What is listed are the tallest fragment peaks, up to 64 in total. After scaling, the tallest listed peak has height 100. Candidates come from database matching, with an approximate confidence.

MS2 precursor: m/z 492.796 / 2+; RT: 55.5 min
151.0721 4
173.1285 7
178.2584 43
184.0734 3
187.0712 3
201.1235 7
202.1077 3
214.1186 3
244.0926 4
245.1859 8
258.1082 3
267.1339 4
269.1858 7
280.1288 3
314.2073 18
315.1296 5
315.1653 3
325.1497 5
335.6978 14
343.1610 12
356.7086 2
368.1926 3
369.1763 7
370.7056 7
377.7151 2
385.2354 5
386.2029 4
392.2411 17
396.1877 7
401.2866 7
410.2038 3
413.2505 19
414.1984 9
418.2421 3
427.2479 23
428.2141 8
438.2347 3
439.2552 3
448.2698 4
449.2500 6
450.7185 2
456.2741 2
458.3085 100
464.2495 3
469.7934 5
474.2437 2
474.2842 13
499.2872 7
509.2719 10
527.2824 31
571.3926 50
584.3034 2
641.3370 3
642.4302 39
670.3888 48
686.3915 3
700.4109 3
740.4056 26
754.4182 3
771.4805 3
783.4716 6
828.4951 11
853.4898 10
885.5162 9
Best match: VGGEALGRLL
Match confidence: very strong, 99%
Modified residues: none
Theoretical neutral mass: 983.5764 Da
Intensity explained: 58%
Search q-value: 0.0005
Residues the ladder does not order: none
Interpreted peaks: 458.3085 y4, 571.3926 y5, 642.4302 y6, 527.2824 b6, 740.4056 b8, 427.2479 b9++, 343.1610 b4, 828.4951 y8, 509.2719 b6-H2O, 853.4898 b9, 414.1984 b5, 885.5162 y9, 245.1859 y2, 499.2872 a6, 370.7056 b8++, 396.1877 b5-H2O, 401.2866 y3, 315.1296 internal GGEA, 325.1497 b4-H2O, 386.2029 a5, 244.0926 internal GGE, 258.1082 internal GEA, 315.1653 a4, 418.2421 b9-H2O++, 187.0712 internal GE, 214.1186 b3, 584.3034 b7

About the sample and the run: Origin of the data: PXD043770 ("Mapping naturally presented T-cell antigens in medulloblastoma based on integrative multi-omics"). The sample was sourced from Homo sapiens. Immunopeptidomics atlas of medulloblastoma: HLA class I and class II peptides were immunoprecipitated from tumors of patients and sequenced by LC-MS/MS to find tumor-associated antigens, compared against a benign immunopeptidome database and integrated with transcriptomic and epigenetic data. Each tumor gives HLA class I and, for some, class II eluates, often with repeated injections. Digestion enzyme: none used. Precursors were fragmented using CID; instrument: Orbitrap Fusion Lumos.